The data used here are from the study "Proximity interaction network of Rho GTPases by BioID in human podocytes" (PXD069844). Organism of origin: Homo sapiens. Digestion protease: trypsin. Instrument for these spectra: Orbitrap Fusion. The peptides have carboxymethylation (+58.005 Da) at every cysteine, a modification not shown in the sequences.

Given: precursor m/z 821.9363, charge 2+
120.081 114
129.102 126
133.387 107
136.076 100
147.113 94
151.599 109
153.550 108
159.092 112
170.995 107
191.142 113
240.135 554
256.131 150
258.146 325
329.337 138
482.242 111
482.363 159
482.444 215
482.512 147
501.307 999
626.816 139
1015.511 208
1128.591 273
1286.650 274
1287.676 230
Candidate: GSLVSALEDNGVPTGVK, 90%
Formula: C70H119N19O26
Theoretical neutral mass: 1641.8574 Da
Bond coverage: 6 of 16
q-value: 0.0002
Taxon: Homo sapiens
Observed mass: 1641.858 Da
Order taken from the database: G1-L3, S5-A6, E8-V12, P13-V16
Fragment annotation:
m/z 129.102: y1-H2O
m/z 147.113: y1
m/z 240.135: b3-H2O
m/z 256.131: int(PTG)
m/z 258.146: b3
m/z 501.307: y5
m/z 1015.511: y10
m/z 1128.591: y11
m/z 1286.650: y13